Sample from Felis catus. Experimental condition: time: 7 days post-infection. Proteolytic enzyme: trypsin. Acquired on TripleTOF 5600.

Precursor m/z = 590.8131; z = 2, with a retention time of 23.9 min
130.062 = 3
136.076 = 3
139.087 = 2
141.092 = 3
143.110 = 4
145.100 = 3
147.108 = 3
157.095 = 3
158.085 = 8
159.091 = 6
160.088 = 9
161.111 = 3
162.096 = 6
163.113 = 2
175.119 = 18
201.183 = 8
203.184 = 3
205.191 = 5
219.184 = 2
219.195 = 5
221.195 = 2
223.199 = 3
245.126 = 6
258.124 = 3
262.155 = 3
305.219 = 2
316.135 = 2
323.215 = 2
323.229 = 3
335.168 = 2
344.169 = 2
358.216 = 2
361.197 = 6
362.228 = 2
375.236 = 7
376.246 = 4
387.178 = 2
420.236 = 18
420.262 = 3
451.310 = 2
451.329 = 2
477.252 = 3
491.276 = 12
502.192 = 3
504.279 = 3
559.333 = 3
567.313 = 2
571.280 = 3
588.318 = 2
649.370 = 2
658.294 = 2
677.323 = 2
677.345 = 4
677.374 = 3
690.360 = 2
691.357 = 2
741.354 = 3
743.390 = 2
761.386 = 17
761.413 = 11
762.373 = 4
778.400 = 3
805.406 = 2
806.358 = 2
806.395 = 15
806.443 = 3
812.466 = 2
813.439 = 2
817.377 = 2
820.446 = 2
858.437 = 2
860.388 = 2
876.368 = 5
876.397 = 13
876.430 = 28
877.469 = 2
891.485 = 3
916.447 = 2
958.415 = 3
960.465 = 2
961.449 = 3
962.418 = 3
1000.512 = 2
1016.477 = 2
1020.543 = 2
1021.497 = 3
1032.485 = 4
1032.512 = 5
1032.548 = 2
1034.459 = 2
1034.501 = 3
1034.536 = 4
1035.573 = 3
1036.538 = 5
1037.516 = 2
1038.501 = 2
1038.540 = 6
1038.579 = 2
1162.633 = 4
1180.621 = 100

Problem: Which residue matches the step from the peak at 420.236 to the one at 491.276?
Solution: The match is alanine (A): gap 71.040, residue mass 71.037.

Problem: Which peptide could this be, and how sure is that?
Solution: (itraq8)-DAWEISR
Confidence: almost certain

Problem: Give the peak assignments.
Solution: 1180.621 precursor, 420.236 b1, 175.119 y1, 761.386 y6, 806.395 b4, 491.276 b2, 375.236 y3, 245.126 y2-NH3, 159.091 immonium W, 677.345 b3, 504.279 y4, 778.400 a4, 262.155 y2, 743.390 y6-H2O, 690.360 y5, 649.370 a3

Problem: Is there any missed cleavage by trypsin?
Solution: No, none.

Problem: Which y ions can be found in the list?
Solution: y1, y2, y3, y4, y5 and y6.

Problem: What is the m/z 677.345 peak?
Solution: The signal at m/z 677.345 is annotated b3: the first 3 residues (DAW), charge 1+.

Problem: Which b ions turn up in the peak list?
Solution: b1, b2, b3 and b4.